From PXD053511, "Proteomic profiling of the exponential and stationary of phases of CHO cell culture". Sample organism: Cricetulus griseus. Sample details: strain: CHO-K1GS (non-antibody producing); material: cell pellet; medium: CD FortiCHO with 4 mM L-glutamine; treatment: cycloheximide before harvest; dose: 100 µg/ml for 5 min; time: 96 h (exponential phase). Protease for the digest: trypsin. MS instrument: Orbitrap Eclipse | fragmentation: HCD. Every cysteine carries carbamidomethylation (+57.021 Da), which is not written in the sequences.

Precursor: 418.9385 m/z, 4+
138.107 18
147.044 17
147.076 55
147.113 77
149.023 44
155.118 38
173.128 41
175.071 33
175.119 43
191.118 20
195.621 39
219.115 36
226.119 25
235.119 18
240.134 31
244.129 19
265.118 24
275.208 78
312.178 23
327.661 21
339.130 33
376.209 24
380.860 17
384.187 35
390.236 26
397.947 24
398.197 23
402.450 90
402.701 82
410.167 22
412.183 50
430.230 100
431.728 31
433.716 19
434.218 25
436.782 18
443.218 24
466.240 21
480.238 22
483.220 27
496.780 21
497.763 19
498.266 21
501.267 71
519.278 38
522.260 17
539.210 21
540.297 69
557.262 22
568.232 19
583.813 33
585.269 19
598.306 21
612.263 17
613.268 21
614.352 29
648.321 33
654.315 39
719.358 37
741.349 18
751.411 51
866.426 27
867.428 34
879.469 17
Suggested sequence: YENPHYQSPNMHR 90%
Modifications: none; Molecular formula: C72H101N23O22S; Calculated mass: 1671.7212 Da; Bonds covered: 7 of 12; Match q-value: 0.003; Protein: Ribosome biogenesis protein BRX1 homolog (Brix1, G3HKF6); Taxon: Cricetulus griseus; Stretches of unproven order: Y1-P4, H5-Q7
Fragment ions: y1 (175.119), a2 (265.118), y2 (312.178), y5++ (327.661), y3 (443.218), y4 (557.262), y9++ (585.269), y5 (654.315), y6 (741.349)